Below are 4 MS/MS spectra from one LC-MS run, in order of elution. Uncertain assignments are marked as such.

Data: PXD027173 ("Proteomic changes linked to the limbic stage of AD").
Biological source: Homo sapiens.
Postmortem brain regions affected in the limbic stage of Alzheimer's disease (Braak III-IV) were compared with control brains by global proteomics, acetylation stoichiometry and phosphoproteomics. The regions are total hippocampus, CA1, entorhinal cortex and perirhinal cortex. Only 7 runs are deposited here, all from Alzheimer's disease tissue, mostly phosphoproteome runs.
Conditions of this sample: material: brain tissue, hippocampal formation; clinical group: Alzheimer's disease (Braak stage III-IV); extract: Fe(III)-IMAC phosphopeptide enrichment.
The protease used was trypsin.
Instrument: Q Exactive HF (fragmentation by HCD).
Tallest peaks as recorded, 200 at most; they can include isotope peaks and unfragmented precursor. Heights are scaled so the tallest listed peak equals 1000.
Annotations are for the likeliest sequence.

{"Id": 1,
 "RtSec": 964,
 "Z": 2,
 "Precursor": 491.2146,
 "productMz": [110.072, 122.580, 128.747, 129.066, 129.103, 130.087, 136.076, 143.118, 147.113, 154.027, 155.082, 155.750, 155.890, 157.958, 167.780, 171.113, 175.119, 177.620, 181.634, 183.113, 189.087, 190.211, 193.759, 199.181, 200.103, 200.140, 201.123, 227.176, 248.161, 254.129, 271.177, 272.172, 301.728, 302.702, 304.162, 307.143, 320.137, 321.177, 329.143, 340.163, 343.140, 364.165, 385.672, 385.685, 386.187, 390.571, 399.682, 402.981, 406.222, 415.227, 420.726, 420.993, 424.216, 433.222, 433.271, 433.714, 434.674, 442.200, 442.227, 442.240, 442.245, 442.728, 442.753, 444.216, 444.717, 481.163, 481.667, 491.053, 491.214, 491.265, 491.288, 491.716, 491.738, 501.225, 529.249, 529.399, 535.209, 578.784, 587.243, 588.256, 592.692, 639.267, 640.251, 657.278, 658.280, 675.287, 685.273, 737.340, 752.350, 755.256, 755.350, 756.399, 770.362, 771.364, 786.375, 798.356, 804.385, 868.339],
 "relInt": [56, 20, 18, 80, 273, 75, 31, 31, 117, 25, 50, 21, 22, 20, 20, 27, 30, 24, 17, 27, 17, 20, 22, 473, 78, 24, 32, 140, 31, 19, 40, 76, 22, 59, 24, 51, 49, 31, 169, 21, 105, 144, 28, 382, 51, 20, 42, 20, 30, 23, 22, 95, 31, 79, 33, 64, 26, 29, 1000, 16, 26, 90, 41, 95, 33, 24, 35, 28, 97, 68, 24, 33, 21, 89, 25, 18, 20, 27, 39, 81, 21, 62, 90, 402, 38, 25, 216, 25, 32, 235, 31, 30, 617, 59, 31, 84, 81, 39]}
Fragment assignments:
y1+ +K	147.113
y2+ +C(+57.02)	307.143
y3+ +G	364.165
y4+ +H	501.225
y5+ +S	588.256
y6+ +S(+79.97)	755.256
y7+ +I	868.339
y7++	434.674
b2+ +II	227.176
b6+	675.287
y1-H2O+	129.103
y1-NH3+	130.087
y7-H3PO4+	770.362
y7-H3PO4++	385.685
b6-H2O+	657.278
b6-H2O++	329.143
b7-H3PO4+	737.340
a2+	199.181
precursor-H3PO4++	442.227
precursor++	491.214
immonium H	110.072
y7-H3PO4++ M+1	386.187
precursor-H3PO4++ M+1	442.728
precursor++ M+1	491.716
b6-H2O+ M+1	658.280
y7-H3PO4+ M+1	771.364
Best match: IIS(+79.97)SHGC(+57.02)K, 98%

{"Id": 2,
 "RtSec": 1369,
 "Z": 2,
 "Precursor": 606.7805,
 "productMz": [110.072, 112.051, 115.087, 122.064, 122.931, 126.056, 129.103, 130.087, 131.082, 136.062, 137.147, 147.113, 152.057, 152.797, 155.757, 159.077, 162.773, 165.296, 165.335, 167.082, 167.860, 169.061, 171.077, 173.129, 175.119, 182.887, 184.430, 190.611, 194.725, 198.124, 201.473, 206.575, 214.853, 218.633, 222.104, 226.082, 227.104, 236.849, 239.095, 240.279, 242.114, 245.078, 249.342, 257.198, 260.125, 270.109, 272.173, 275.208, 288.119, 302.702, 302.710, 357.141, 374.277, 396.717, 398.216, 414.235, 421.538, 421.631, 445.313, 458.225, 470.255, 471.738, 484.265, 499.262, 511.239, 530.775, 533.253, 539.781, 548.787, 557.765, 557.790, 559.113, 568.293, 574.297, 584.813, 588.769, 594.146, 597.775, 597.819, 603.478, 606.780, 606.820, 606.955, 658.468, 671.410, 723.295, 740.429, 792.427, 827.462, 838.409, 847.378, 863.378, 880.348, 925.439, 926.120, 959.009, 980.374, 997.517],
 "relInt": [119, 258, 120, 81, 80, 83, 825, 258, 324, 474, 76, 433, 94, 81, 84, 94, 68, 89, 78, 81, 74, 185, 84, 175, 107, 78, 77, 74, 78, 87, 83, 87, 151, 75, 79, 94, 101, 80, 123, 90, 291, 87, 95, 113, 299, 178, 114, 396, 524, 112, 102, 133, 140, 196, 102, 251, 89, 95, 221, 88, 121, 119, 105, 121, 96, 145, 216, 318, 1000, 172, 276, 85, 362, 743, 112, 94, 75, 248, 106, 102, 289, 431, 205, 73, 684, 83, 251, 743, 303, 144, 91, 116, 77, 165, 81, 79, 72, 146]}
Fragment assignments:
y1+ +K	147.113
y2+ +K	275.208
y3+ +V	374.277
y4+ +A	445.313
y6+ +PE	671.410
y7+ +S(+79.97)	838.409
y8+ +S	925.439
b3+ +(+42.01)-SGT	288.119
y1-H2O+	129.103
y1-NH3+	130.087
y2-H2O+	257.198
y7-H3PO4+	740.429
y8-H3PO4+	827.462
y8-H3PO4++	414.235
y10-H2O++	533.253
b2-H2O+	169.061
b3-H2O+	270.109
b4-H2O+	357.141
a2+	159.077
a3+	260.125
precursor-H3PO4++	557.790
precursor-H2O++	597.775
precursor++	606.780
Best match: (+42.01)-SGTSS(+79.97)PEAVKK, 99%

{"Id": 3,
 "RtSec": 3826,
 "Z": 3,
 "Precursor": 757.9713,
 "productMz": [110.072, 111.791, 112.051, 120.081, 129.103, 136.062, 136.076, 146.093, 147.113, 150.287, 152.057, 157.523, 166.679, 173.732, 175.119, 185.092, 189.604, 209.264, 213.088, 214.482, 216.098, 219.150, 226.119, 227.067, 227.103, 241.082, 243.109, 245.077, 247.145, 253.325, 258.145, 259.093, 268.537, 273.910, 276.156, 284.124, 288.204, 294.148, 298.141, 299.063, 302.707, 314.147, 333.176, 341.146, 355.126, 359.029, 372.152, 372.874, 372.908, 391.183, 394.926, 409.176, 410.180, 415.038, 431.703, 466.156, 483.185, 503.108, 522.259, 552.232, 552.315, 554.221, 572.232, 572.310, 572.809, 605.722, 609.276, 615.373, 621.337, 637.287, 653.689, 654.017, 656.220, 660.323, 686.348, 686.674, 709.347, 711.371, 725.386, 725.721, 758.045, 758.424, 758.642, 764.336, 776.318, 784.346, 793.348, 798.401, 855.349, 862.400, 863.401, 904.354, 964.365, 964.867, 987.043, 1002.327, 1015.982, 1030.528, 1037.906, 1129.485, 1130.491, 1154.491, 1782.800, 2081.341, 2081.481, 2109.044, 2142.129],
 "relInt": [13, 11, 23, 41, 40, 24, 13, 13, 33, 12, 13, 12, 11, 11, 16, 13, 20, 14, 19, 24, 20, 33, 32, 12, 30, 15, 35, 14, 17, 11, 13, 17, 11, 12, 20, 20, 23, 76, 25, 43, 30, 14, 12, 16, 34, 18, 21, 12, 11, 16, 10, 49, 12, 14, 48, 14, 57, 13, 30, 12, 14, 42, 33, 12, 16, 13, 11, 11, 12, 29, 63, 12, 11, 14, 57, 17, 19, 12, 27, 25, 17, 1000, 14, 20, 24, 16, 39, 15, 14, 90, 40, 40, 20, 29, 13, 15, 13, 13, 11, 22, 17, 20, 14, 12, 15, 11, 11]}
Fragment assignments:
y1+ +K	147.113
y2+ +M(+15.99)	294.148
y3+ +D	409.176
y4+ +L	522.259
y5+ +D	637.287
y7+ +PQ	862.400
y7++	431.703
b2+ +EE	259.093
b5+ +NQA	572.232
b8+ +GPE	855.349
y1-H2O+	129.103
y7-CH4SO+	798.401
b2-H2O+	241.082
b3-H2O+	355.126
b4-H2O+	483.185
b5-H2O+	554.221
int AGP	226.119
int GPE	284.124
int PEA	298.141
int NQA	314.147
int DPQ	341.146
int ENQ	372.152
y3+ M+1	410.180
y7+ M+1	863.401
Best match: EENQAGPEATTS(+79.97)DPQDLDM(+15.99)K, 40%; or EENQAGPEATT(+79.97)SDPQDLDM(+15.99)K, 30%; or EENQAGPEAT(+79.97)TSDPQDLDM(+15.99)K, 20%

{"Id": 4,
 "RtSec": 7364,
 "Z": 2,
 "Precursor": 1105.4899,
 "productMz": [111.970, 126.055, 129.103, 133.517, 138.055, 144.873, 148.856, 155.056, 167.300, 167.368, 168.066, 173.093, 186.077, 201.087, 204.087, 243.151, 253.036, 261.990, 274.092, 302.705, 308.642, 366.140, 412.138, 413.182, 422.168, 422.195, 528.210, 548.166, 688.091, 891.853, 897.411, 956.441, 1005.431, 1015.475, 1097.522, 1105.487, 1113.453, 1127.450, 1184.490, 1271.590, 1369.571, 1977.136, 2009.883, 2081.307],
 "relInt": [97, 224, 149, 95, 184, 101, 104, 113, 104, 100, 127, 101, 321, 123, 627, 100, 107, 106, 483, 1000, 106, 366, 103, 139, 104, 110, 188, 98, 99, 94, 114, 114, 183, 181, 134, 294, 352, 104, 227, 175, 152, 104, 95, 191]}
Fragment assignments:
y9+	1113.453
y10+ +A	1184.490
y12+ +GQ	1369.571
y17++	1005.431
b10+	1097.522
y1-H2O+	129.103
y9-H3PO4+	1015.475
y12-H3PO4+	1271.590
y17-H3PO4++	956.441
precursor++	1105.487
int PWE	413.182
int PWED	528.210
Best match: LSPWEDLGQAPTM(+15.99)DS(+79.97)PLEK, 55%